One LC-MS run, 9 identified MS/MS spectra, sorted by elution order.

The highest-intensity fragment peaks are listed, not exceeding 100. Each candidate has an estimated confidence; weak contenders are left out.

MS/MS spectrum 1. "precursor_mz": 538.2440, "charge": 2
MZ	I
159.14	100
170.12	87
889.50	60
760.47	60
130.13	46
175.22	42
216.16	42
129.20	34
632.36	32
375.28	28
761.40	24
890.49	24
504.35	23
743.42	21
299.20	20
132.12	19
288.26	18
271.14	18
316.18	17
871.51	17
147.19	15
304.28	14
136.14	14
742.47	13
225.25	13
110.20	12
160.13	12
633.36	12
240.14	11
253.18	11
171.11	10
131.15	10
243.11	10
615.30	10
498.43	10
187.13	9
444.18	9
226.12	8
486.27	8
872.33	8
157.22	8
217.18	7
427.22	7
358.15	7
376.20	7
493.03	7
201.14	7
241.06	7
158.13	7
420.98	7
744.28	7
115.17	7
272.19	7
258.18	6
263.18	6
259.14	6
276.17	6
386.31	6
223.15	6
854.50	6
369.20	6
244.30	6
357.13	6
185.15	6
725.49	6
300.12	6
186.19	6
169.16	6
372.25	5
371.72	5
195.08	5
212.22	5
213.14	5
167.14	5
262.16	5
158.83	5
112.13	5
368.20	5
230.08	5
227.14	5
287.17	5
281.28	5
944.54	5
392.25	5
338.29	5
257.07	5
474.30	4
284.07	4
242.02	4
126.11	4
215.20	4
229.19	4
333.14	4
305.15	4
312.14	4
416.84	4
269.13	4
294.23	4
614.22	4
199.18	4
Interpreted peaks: y1 = 175.22; y2 = 304.28; y3 = 375.28; y4 = 504.35; y5 = 632.36; y6 = 760.47; y7 = 889.50; b2 = 316.18; b3 = 444.18; y1-H2O = 157.22; y4-H2O = 486.27; y6-H2O = 742.47; y6-NH3 = 743.42; y7-H2O = 871.51; b2-NH3 = 299.20; b3-NH3 = 427.22; a2 = 288.26; y3 iso1 = 376.20; y5 iso1 = 633.36; y6-NH3 iso1 = 744.28; y6 iso1 = 761.40; y7-H2O iso1 = 872.33; y7 iso1 = 890.49
Top candidate: WEQQEAER
Confidence: 99%

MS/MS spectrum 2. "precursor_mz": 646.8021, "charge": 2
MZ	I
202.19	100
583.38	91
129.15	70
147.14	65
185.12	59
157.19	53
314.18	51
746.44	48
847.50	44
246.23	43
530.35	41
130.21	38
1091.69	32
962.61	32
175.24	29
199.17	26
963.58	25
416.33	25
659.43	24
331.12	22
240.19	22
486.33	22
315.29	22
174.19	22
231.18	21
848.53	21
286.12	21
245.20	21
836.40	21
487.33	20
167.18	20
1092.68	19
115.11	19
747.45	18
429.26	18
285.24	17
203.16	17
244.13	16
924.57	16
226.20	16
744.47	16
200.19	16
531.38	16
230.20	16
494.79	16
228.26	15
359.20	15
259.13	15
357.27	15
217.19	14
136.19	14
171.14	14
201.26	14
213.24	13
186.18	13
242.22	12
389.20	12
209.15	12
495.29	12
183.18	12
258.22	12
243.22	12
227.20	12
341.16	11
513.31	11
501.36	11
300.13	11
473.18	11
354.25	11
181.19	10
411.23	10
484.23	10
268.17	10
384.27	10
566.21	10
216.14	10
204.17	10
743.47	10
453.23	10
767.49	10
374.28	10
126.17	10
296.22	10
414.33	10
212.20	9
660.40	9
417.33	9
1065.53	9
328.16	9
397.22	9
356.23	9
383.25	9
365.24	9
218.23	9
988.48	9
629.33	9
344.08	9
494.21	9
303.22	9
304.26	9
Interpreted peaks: y1 = 147.14; y2 = 246.23; y3 = 359.20; y4 = 416.33; y5 = 530.35; y6 = 659.43; y7 = 746.44; y8 = 847.50; y9 = 962.61; y10 = 1091.69; b2 = 202.19; b3 = 331.12; y1-H2O = 129.15; y5-NH3 = 513.31; b2-NH3 = 185.12; b3-NH3 = 314.18; b4-NH3 = 429.26; a2 = 174.19; a3 = 303.22; y4 iso1 = 417.33; y5 iso1 = 531.38; y6 iso1 = 660.40; y7 iso1 = 747.45; y8 iso1 = 848.53; y10 iso1 = 1092.68
Top candidate: SNEDTSENGLVK
Confidence: 99%

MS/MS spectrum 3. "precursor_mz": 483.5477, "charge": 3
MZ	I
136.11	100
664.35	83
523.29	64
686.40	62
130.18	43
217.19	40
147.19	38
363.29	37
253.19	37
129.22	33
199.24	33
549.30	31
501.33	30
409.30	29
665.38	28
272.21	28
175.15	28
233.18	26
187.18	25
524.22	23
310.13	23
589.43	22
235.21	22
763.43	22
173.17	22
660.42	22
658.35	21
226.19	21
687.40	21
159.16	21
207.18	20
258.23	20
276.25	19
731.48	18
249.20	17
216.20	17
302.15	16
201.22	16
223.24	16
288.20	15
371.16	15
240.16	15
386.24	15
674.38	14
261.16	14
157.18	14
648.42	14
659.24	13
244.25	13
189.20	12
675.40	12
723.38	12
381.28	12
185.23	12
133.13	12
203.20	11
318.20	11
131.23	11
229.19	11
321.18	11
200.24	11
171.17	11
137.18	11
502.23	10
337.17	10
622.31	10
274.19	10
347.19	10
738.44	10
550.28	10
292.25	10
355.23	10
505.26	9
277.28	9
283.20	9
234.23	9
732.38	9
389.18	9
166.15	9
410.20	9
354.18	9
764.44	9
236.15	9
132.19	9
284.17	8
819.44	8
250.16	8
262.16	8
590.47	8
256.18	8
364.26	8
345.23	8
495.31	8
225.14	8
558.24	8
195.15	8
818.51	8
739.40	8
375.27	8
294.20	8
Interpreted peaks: y1 = 147.19; y2 = 276.25; y3 = 363.29; y5 = 549.30; y6 = 664.35; y7 = 763.43; b2 = 253.19; b3 = 310.13; b4 = 409.30; b5 = 523.29; b6 = 686.40; y1-H2O = 129.22; y1-NH3 = 130.18; y2-H2O = 258.23; y3-H2O = 345.23; b5-H2O = 505.26; a2 = 225.14; imm(Y) = 136.11; y3 iso1 = 364.26; b4 iso1 = 410.20; b5 iso1 = 524.22; y5 iso1 = 550.28; y6 iso1 = 665.38; b6 iso1 = 687.40; y7 iso1 = 764.44
Top candidate: DHGVNYVDGESEK
Confidence: 99%

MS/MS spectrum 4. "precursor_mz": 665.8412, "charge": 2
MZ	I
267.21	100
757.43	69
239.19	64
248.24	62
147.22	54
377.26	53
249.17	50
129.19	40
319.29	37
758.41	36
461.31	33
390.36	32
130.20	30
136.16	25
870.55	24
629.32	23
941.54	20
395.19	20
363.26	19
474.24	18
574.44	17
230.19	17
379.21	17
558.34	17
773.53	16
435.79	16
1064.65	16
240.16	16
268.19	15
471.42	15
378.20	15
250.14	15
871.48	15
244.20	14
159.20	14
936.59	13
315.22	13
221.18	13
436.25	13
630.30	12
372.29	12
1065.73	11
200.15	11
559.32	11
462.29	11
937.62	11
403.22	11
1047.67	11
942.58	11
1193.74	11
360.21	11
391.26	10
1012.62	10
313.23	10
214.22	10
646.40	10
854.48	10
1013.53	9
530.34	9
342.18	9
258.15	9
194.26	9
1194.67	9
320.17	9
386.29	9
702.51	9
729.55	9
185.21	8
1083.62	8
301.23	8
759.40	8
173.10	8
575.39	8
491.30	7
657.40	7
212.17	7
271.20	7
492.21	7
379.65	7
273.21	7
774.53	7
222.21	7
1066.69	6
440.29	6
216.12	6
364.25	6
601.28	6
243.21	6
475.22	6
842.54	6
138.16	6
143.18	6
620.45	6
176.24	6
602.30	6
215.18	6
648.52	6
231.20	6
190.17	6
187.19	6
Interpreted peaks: y1 = 147.22; y2 = 248.24; y3 = 319.29; y4 = 390.36; y5 = 461.31; y6 = 574.44; y7 = 702.51; y8 = 773.53; y9 = 936.59; y10 = 1064.65; y11 = 1193.74; b2 = 267.21; b3 = 395.19; b4 = 558.34; b5 = 629.32; b6 = 757.43; b7 = 870.55; b8 = 941.54; b9 = 1012.62; b10 = 1083.62; y1-H2O = 129.19; y2-H2O = 230.19; y3-H2O = 301.23; y4-H2O = 372.29; y10-NH3 = 1047.67; b3-H2O = 377.26; a2 = 239.19; a4 = 530.34; a5 = 601.28; a7 = 842.54; imm(Y) = 136.16; y4 iso1 = 391.26; y5 iso1 = 462.29; y6 iso1 = 575.39; b5 iso1 = 630.30; b6 iso1 = 758.41; y8 iso1 = 774.53; b7 iso1 = 871.48; b8 iso1 = 942.58; y10 iso1 = 1065.73; y11 iso1 = 1194.67
Top candidate: HEQYAQIAAATK
Confidence: 99%

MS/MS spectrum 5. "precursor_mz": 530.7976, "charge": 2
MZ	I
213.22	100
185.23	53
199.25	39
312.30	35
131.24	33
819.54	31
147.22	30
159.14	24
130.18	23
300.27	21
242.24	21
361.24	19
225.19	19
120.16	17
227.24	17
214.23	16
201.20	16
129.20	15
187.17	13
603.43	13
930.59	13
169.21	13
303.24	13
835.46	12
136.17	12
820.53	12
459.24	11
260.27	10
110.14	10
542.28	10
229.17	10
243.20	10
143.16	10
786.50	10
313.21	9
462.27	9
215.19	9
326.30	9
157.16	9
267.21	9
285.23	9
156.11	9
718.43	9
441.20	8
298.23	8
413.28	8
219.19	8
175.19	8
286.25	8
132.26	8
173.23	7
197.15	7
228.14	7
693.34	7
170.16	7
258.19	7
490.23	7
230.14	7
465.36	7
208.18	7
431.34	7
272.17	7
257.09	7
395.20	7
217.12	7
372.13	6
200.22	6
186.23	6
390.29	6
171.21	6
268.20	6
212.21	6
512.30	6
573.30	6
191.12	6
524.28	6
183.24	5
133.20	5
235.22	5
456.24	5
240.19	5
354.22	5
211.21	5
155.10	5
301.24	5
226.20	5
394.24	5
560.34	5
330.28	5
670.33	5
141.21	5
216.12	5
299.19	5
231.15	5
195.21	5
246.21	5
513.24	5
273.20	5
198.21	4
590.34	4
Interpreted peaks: y1 = 147.22; y2 = 260.27; y3 = 361.24; y5 = 603.43; y6 = 718.43; y7 = 819.54; b2 = 242.24; y1-H2O = 129.20; y1-NH3 = 130.18; y8-NH3 = 930.59; b2-NH3 = 225.19; b3-NH3 = 326.30; b4-NH3 = 441.20; y7 iso1 = 820.53
Top candidate: IQTDLETIK
Confidence: 99%

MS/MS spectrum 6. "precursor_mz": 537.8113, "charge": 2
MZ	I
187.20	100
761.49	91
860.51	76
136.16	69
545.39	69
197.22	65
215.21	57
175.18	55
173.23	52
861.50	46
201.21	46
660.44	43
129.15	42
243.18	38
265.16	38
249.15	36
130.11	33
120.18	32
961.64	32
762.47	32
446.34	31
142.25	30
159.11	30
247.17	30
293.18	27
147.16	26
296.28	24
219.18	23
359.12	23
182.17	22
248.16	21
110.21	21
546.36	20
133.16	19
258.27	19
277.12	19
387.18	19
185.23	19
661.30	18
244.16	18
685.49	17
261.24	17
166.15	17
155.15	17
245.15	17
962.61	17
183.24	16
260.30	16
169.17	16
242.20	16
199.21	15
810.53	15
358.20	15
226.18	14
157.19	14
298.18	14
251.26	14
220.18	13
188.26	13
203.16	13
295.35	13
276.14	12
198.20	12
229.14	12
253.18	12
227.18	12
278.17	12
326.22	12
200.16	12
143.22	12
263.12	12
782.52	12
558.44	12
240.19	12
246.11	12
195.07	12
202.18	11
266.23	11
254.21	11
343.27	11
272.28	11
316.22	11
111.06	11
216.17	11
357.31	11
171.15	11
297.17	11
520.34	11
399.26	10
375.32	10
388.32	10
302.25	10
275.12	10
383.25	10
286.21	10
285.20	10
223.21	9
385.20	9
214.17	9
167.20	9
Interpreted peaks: y1 = 175.18; y3 = 375.32; y4 = 446.34; y5 = 545.39; y6 = 660.44; y7 = 761.49; y8 = 860.51; y9 = 961.64; b2 = 215.21; y1-H2O = 157.19; y3-H2O = 357.31; b2-H2O = 197.22; b3-H2O = 296.28; a2 = 187.20; a3 = 286.21; y5 iso1 = 546.36; y6 iso1 = 661.30; y7 iso1 = 762.47; y8 iso1 = 861.50; y9 iso1 = 962.61
Top candidate: ITVTDVATVR
Confidence: 99%

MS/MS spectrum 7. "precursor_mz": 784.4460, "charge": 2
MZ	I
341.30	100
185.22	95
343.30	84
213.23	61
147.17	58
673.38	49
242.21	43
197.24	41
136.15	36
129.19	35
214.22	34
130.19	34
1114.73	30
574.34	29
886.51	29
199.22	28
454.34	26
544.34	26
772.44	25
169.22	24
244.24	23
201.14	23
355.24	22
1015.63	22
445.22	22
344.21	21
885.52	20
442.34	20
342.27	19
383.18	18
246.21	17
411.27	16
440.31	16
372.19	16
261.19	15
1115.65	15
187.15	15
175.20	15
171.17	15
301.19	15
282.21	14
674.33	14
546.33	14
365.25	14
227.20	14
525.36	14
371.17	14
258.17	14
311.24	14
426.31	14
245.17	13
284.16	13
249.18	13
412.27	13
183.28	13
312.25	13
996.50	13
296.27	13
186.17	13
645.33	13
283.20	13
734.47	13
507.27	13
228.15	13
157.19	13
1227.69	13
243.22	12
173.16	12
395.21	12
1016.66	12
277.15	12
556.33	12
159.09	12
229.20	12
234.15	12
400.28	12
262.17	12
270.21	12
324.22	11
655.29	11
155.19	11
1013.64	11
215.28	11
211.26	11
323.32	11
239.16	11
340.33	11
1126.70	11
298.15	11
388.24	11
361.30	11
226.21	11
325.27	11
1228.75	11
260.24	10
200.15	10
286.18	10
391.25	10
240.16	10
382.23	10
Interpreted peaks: y1 = 147.17; y2 = 246.21; y3 = 343.30; y4 = 442.34; y8 = 886.51; y9 = 1015.63; y10 = 1114.73; y11 = 1227.69; b2 = 213.23; b3 = 341.30; b4 = 454.34; b10 = 1126.70; y1-H2O = 129.19; b3-H2O = 323.32; b3-NH3 = 324.22; a2 = 185.22; imm(Y) = 136.15; y9 iso1 = 1016.66; y10 iso1 = 1115.65; y11 iso1 = 1228.75
Top candidate: VIQLVEGSHYVPVK
Confidence: 99%

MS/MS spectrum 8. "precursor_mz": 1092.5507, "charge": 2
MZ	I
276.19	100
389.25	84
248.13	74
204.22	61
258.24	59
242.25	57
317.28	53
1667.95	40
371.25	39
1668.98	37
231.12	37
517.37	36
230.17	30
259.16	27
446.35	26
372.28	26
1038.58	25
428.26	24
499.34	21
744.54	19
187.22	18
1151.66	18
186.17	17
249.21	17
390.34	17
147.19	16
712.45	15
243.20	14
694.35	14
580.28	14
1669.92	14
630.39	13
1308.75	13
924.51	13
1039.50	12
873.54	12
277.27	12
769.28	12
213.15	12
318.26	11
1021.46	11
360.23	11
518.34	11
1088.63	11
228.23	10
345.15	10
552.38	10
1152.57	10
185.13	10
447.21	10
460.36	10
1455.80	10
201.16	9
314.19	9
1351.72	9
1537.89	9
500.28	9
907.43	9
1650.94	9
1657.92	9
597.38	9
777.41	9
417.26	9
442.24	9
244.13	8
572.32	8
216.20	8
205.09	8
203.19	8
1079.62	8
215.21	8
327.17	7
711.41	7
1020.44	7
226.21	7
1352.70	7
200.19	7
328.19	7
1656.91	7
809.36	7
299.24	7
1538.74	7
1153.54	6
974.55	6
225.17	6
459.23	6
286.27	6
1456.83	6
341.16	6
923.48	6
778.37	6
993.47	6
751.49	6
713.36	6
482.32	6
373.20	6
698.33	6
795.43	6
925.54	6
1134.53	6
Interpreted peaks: y1 = 147.19; y2 = 204.22; y3 = 317.28; y4 = 446.35; y6 = 630.39; y7 = 744.54; y8 = 873.54; y9 = 974.55; y10 = 1088.63; y12 = 1308.75; y13 = 1455.80; y15 = 1667.95; b2 = 276.19; b3 = 389.25; y2-H2O = 186.17; y2-NH3 = 187.22; y3-H2O = 299.24; b2-H2O = 258.24; b3-H2O = 371.25; b5-NH3 = 597.38; b6-H2O = 711.41; b6-NH3 = 712.45; b9-NH3 = 1079.62; a2 = 248.13; b4-H2O or y5-H2O = 499.34; y5 or b4 = 517.37; b3 iso1 = 390.34; y4 iso1 = 447.21; b6-NH3 iso1 = 713.36; y13 iso1 = 1456.83; y15 iso1 = 1668.98
Top candidate: QFLKPDFGYNTENIAELGK
Confidence: 99%

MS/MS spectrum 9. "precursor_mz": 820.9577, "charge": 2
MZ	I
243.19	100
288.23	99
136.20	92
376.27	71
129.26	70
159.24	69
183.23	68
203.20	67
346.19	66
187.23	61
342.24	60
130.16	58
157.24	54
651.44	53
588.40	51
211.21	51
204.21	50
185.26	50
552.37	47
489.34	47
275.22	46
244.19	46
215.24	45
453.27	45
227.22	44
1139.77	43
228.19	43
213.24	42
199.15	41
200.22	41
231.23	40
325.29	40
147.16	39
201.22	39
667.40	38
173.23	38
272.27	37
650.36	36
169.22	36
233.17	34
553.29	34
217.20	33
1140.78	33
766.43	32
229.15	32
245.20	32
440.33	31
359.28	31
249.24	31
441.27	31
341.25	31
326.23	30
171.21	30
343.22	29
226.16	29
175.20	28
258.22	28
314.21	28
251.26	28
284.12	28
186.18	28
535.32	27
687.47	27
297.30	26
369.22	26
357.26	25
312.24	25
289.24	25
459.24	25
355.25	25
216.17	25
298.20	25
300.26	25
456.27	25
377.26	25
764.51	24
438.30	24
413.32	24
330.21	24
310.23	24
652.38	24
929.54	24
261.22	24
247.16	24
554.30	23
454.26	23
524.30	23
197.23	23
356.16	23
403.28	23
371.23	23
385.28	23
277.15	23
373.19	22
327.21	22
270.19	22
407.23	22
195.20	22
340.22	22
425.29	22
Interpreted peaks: y1 = 147.16; y2 = 204.21; y3 = 275.22; y4 = 376.27; y5 = 489.34; y6 = 588.40; y7 = 687.47; y9 = 929.54; y11 = 1139.77; b2 = 157.24; b3 = 288.23; y3-NH3 = 258.22; b3-H2O = 270.19; b4-H2O = 369.22; y4 iso1 = 377.26; y11 iso1 = 1140.78
Top candidate: GVMVDPLNQVVITAGK
Confidence: 99%

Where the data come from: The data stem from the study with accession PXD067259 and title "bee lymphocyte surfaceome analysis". The sample originates from Apis mellifera. Sample conditions: material: hemocytes; extract: cell-surface tryptic shaving peptides. Digestion of the proteins employed trypsin. Instrument and fragmentation method: Orbitrap Exploris 240, HCD. Fragment masses are of low resolution, good to about 0.5 m/z.